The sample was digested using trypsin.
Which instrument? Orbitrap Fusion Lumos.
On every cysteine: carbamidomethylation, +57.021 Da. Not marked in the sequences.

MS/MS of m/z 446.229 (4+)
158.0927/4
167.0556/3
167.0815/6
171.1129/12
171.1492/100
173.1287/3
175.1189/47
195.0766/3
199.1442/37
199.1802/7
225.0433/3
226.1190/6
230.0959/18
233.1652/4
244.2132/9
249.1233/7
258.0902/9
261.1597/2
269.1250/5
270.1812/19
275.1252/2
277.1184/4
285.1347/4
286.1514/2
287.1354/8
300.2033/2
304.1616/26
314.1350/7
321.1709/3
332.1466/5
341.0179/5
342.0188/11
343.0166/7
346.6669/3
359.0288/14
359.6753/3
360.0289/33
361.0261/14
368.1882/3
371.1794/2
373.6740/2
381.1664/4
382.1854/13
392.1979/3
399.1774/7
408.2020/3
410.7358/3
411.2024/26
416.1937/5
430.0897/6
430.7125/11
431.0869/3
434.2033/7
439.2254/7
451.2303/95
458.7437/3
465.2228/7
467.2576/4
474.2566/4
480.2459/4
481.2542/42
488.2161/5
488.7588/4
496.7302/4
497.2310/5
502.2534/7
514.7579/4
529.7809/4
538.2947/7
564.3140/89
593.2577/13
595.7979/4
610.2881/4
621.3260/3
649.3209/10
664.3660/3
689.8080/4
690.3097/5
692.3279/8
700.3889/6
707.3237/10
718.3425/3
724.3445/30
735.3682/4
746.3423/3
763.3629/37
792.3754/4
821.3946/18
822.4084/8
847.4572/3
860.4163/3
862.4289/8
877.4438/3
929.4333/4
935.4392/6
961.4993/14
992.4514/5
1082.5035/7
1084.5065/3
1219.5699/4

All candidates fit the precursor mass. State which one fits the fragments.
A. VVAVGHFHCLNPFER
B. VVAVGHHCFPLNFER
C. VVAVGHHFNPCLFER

Choose C, VVAVGHHFNPCLFER.

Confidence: 0.99
Fragment assignments: 171.1492 (a2), 451.2303 (y3), 564.3140 (y4), 175.1189 (y1), 481.2542 (b9²⁺), 199.1442 (b2), 724.3445 (y5), 411.2024 (y6²⁺), 304.1616 (y2), 270.1812 (b3), 821.3946 (y6), 230.0959 (int(PC-CO)), 961.4993 (b9), 171.1129 (int(VA)), 707.3237 (y11²⁺), 258.0902 (int(PC)), 287.1354 (y2-NH3), 1082.5035 (y8), 399.1774 (int(HFN)), 434.2033 (y3-NH3), 249.1233 (int(FE-CO)), 226.1190 (y3²⁺), 700.3889 (b7), 935.4392 (y7), 332.1466 (int(GHH)), 285.1347 (int(HF)), 158.0927 (y1-NH3), 610.2881 (y9²⁺), 277.1184 (int(FE)), 792.3754 (y13²⁺), 529.7809 (b10²⁺), 233.1652 (int(LF-CO)), 1219.5699 (y9), 847.4572 (b8), 321.1709 (b9³⁺), 275.1252 (int(HH)), 261.1597 (int(LF)), 286.1514 (y2-H2O)